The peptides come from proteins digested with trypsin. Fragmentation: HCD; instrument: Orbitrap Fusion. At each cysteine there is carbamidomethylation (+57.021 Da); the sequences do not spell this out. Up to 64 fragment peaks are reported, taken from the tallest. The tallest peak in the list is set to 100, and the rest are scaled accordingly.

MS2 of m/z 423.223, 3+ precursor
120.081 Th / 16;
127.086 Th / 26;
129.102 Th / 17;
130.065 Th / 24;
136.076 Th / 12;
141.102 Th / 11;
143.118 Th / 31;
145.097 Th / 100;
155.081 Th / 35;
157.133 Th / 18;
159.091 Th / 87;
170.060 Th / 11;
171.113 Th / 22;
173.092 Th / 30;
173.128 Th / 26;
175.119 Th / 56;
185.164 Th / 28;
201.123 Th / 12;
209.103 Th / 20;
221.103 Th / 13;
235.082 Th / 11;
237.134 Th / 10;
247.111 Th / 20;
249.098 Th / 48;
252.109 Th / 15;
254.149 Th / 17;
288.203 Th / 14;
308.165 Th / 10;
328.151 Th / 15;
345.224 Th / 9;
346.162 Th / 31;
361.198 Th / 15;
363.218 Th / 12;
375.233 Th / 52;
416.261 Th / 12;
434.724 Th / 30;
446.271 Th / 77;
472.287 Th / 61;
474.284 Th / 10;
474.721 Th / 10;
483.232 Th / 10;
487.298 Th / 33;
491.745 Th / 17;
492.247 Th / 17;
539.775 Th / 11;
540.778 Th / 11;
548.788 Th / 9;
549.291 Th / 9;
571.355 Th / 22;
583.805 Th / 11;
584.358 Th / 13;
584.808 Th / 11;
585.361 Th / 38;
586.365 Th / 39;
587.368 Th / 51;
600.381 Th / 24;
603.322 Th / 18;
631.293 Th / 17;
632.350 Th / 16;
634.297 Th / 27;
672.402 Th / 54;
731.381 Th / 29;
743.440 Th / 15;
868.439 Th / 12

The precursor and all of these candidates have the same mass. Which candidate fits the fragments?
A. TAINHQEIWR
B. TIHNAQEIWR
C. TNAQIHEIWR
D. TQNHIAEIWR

Candidate A.

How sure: secure
Ions assigned:
175.119: y1+
361.198: y2+
474.284: y3+
603.322: y4+
731.381: y5+
868.439: y6+
434.724: y6++
491.745: y7++
583.805: y9++
173.092: b2+
483.232: y7-NH3++
539.775: y8-NH3++
155.081: b2-H2O+
145.097: a2+
159.091: immonium W
492.247: y7++ 13C